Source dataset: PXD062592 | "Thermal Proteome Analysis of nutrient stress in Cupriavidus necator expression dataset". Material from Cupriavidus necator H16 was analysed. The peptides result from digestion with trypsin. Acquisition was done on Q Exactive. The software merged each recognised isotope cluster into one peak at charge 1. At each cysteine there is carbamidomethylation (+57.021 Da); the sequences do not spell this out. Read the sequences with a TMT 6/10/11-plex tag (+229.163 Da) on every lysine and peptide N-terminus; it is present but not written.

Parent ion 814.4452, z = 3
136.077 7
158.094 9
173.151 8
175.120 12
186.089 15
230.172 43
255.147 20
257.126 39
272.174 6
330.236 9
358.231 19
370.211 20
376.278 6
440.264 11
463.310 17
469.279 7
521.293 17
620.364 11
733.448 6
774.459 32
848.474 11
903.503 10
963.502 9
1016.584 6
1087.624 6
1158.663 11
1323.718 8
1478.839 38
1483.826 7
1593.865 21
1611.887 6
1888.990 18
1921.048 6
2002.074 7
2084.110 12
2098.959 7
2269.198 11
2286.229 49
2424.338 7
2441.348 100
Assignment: QYVIDDYKQYNLPAPR (confidence 99%)
Formula: C107[13C]8H175N25[15N]2O31
Theoretical neutral mass: 2440.3156 Da
Backbone bonds with an ion: 12 of 15
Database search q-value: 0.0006
From protein: Hypothetical membrane associated protein (H16_A0407, Q0KEL4)
Protein positions: 69-84
Protein's organism: Cupriavidus necator
Observed mass: 2440.314 Da
Order not fixed by the main ion series: Y7-K8, Y10-N11, P13-A14
Assignments: {"136.08": "imm. Y", "158.09": "y1-NH3+", "175.12": "y1+", "230.17": "cleaved tag", "255.15": "y2-NH3+", "272.17": "y2+", "330.24": "a1+", "358.23": "b1+", "440.26": "y4+", "521.29": "b2+", "620.36": "b3+", "733.45": "b4+", "848.47": "b5+", "963.50": "b6+", "1478.84": "y10+", "1483.83": "b8+", "1593.87": "y11+", "1611.89": "b9+", "1888.99": "b11+", "1921.05": "y14+", "2002.07": "b12+", "2084.11": "y15+", "2441.35": "parent+"}